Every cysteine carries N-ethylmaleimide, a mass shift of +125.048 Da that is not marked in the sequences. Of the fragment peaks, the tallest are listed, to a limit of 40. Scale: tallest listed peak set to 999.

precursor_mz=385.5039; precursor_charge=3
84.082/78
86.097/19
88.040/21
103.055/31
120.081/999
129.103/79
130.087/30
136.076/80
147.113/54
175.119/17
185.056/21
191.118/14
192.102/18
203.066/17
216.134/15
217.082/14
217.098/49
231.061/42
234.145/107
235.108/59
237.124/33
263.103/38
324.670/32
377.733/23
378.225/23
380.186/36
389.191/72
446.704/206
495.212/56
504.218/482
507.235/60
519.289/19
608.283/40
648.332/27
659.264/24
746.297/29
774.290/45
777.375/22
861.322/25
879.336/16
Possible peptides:
1. FDDEERESK - very strong, 99%
Modified residues: none | Chemical formula: C47H71N13O21 | Monoisotopic mass: 1153.4887 Da | Mass error: +1.0 ppm | Bonds covered: 7 of 8 | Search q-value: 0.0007 | Taxon: Drosophila melanogaster | Precursor neutral mass: 1153.490 Da
Peaks accounted for: 84.082 [Imm-K-NH3], 88.040 [Imm-D], 120.081 [Imm-F], 129.103 [y1-H2O], 130.087 [y1-NH3], 147.113 [y1], 203.066 [DD-CO internal], 216.134 [y2-H2O], 217.082 [ES internal], 231.061 [DD internal], 234.145 [y2], 235.108 [a2], 263.103 [b2], 324.670 [y5^2+], 380.186 [y6-H2O^2+], 389.191 [y6^2+], 446.704 [y7^2+], 495.212 [y8-H2O^2+], 504.218 [y8^2+], 519.289 [y4], 648.332 [y5], 777.375 [y6]

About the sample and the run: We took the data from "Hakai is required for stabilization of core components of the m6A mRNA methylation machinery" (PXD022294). The sample is from Drosophila melanogaster. Experimental condition: strain: S2R+; material: cells; silac mix: Hakai knockdown (heavy) vs lacZ control knockdown (light), forward. Digestion protease: trypsin. These are HCD spectra acquired on Q Exactive Plus.